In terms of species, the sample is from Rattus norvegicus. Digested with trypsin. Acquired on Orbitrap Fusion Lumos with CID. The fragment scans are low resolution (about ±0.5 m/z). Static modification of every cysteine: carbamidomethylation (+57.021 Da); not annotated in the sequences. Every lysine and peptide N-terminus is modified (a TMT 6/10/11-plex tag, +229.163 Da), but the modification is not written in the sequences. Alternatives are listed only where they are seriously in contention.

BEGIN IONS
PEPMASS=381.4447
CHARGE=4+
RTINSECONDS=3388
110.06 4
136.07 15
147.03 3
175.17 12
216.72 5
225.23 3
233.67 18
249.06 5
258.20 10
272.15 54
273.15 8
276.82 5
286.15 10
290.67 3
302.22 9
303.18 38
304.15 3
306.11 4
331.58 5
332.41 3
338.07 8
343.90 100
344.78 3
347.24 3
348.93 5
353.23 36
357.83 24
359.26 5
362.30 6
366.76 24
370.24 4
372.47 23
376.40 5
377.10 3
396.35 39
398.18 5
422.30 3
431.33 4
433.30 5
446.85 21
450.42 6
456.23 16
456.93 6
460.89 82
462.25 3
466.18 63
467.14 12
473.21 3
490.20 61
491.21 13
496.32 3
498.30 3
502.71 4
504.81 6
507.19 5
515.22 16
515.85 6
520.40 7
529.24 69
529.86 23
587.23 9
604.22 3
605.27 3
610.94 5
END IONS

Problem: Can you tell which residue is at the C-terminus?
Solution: Arginine (R).

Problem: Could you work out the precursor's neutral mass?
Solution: 1521.750 Da, from (m/z − 1.00728) × 4.

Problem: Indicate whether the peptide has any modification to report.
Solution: Modifications to report: none.

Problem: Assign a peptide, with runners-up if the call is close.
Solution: ERFEEHYQR
Est. probability: 99%

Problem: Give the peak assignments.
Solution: 175.17 is y1; 303.18 is y2; 466.18 is y3; 233.67 is y3²⁺; 302.22 is y4²⁺; 366.76 is y5²⁺; 359.26 is b1; 515.22 is b2; 258.20 is b2²⁺; 396.35 is b4²⁺; 460.89 is b5²⁺; 529.24 is b6²⁺; 353.23 is b6³⁺; 286.15 is y2-NH3; 357.83 is y5-H2O²⁺; 110.06 is Imm-H; 136.07 is Imm-Y; 467.14 is y3 isotope